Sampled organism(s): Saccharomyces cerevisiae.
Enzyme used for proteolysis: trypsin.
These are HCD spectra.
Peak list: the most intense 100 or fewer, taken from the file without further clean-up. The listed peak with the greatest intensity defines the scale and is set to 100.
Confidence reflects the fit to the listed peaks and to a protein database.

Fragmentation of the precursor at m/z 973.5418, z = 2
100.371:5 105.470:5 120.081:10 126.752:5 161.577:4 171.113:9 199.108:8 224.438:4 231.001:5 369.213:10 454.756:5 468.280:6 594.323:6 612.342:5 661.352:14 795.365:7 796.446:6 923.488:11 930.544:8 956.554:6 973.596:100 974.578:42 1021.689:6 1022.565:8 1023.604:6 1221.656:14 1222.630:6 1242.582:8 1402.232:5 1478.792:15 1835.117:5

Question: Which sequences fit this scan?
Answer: {"TPIGVGSIAQVYVGELSQK": 0.99}

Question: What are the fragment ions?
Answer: y6 = 661.352, y8 = 923.488, y9 = 1022.565, y11 = 1221.656, y14 = 1478.792, b2 = 199.108, b4 = 369.213, b5 = 468.280, b7 = 612.342, b9 = 796.446, b11 = 1023.604, b7-H2O = 594.323, a2 = 171.113

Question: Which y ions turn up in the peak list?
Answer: y6, y8, y9, y11 and y14.

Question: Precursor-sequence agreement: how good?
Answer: The m/z should be 973.5333 in theory, so the error is +8.7 ppm.